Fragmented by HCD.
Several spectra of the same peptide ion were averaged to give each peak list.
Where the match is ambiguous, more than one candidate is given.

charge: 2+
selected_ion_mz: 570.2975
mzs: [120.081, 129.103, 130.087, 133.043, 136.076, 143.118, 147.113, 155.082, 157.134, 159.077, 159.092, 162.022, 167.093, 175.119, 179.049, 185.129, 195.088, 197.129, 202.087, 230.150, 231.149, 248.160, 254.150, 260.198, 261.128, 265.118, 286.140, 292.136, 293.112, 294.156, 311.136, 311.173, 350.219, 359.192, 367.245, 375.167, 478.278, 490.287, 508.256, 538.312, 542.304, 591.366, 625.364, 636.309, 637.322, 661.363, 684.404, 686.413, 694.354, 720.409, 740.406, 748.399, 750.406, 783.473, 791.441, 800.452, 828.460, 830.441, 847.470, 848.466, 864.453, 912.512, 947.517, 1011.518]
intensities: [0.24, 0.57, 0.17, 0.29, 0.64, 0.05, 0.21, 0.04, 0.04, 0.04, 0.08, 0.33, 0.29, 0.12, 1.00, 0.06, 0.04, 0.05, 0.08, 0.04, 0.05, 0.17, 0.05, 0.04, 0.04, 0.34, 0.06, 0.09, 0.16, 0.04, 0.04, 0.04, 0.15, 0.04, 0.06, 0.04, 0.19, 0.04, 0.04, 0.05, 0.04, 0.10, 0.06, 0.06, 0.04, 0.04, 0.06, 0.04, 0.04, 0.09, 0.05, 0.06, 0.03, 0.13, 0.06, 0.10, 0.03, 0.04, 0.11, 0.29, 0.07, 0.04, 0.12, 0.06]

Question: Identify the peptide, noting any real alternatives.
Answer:
1. VIHQLEAGIC[Carbamidomethyl]	99%

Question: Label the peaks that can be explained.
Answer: 133.04 is Imm-C(cam), 179.05 is y1, 292.14 is y2, 350.22 is b3, 478.28 is b4, 508.26 is int(HQLE), 591.37 is b5, 720.41 is b6, 791.44 is b7, 830.44 is b8-H2O, 848.47 is b8

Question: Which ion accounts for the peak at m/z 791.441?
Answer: m/z 791.441 is due to b7, that is, the first 7 residues (VIHQLEA), charge 1+.